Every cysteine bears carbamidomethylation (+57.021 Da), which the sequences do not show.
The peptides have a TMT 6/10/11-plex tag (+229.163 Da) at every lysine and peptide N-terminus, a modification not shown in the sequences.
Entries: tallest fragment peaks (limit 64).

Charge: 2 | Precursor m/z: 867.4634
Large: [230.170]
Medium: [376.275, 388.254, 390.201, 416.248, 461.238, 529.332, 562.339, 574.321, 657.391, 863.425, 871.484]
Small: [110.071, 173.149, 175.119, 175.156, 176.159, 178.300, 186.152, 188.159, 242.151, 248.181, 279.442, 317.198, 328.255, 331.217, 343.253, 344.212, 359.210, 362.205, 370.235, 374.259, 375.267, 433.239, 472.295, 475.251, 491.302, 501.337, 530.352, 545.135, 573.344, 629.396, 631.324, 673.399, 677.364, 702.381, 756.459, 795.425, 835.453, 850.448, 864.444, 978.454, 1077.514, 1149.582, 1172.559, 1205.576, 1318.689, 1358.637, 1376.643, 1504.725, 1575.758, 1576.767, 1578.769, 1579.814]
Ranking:
#1 WIQVDGEDADK [high]
Modifications: only the fixed ones
Calculated monoisotopic mass: 1732.9038 Da
Precursor mass error: +4.9 ppm
Explained intensity: 60%
Bonds covered: 9 of 10
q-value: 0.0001
Source protein: Stonin-1 (Ston1, Q8CDJ8)
Protein positions: 713-723
Species: Mus musculus
Observed mass: 1732.912 Da
Order not shown by the fragments: G6-E7
Annotated peaks: 230.170 [tag ion]; 242.151 [IQ internal]; 376.275 [y1]; 388.254 [a1]; 416.248 [b1]; 491.302 [y2]; 501.337 [a2]; 529.332 [b2]; 562.339 [y3]; 629.396 [a3]; 657.391 [b3]; 677.364 [y4]; 756.459 [b4]; 863.425 [y6]; 871.484 [b5]; 978.454 [y7]; 1077.514 [y8]; 1205.576 [y9]; 1358.637 [b10]

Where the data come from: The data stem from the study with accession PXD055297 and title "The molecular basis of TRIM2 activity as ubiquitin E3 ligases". The study covers Homo sapiens and Mus musculus. Recorded for this sample: method: TMT isobaric labelling, high pH reversed-phase fractionation, nanoLC-MS/MS DDA; fraction: fraction 11. Proteins were cut into peptides with trypsin. Fragmentation | HCD.